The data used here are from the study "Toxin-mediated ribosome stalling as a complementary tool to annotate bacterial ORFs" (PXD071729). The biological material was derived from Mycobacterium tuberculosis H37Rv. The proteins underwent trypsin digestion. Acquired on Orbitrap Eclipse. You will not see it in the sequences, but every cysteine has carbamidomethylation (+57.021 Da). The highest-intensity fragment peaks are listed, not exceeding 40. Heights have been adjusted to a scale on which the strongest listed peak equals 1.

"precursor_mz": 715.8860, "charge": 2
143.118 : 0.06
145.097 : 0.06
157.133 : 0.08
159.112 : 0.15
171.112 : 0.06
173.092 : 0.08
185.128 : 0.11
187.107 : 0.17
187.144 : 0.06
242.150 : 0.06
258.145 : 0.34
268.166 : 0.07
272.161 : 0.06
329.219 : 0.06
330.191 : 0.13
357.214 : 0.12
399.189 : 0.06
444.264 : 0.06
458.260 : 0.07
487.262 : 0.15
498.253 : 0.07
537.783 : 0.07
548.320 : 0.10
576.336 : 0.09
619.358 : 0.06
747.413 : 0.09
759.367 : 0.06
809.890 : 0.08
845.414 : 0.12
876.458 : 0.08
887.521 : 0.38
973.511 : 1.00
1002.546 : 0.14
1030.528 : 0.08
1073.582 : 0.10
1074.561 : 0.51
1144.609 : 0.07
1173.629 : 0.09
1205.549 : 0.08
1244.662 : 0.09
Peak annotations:
| m/z | ion |
|---|---|
| 548.320 | y4 |
| 619.358 | y5 |
| 747.413 | y6 |
| 876.458 | y7 |
| 973.511 | y8 |
| 487.262 | y8++ |
| 1074.561 | y9 |
| 537.783 | y9++ |
| 1173.629 | y10 |
| 1244.662 | y11 |
| 187.107 | b2 |
| 258.145 | b3 |
| 357.214 | b4 |
| 458.260 | b5 |
| 159.112 | a2 |
| 329.219 | a4 |
| 143.118 | internal VA-CO |
| 171.112 | internal VA |
| 272.161 | internal AVT |
Match: SVAVTPEQAPLYR
Assignment confidence: very high
Modifications: none
Molecular formula: C64H103N17O20
Mass error: +0.6 ppm
Bond coverage: 8 of 12
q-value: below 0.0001
Protein's organism: Mycobacterium tuberculosis
Observed mass: 1429.757 Da
Probably co-isolated: LATAADPTISQTLK (2+, m/z 715.40): b2 185.128, y5 576.336, y8 887.521, y9 1002.546, y10 1073.582